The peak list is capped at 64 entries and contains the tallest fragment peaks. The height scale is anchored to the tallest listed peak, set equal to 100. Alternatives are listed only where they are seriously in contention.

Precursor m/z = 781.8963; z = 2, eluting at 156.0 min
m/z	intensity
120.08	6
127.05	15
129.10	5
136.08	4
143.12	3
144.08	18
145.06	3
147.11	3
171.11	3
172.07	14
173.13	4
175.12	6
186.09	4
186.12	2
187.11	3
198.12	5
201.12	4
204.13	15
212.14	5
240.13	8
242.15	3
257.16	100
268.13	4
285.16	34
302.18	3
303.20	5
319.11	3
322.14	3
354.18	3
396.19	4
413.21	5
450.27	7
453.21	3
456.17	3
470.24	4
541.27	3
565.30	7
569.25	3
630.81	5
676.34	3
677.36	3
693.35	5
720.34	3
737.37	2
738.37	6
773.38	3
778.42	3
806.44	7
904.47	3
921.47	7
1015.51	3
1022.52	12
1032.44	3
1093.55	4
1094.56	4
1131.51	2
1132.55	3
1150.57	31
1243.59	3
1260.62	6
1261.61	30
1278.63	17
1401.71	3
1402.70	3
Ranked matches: {"(cam)-NIQGATDLQDFVGK": "moderate, 75%"}
Precursor neutral mass: 1561.778 Da
Fragment matches:
257.16	a(2)
285.16	b(2)
1150.57	y(11)
1261.61	y(12)-NH3
144.08	a(1)
1278.63	y(12)
204.13	y(2)
172.07	b(1)
1022.52	y(9)
806.44	y(7)
565.30	y(5)
921.47	y(8)
450.27	y(4)
120.08	imm(F)
1260.62	y(12)-H2O
630.81	y(12)-H2O²⁺
413.21	b(3)
693.35	y(6)
129.10	y(1)-H2O
303.20	y(3)
1094.56	y(10)+i
1093.55	y(10)
470.24	b(4)
268.13	b(2)-NH3
396.19	b(3)-NH3
186.09	internal QG
147.11	y(1)
242.15	internal IQ
773.38	p-NH3²⁺
453.21	b(4)-NH3
541.27	b(5)
187.11	y(2)-NH3
186.12	y(2)-H2O

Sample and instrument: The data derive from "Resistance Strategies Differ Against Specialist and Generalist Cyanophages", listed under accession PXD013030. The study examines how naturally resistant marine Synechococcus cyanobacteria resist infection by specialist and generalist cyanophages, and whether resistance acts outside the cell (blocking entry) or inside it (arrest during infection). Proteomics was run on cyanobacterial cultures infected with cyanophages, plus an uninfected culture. Digestion protease: trypsin. Instrument: Q Exactive, HCD.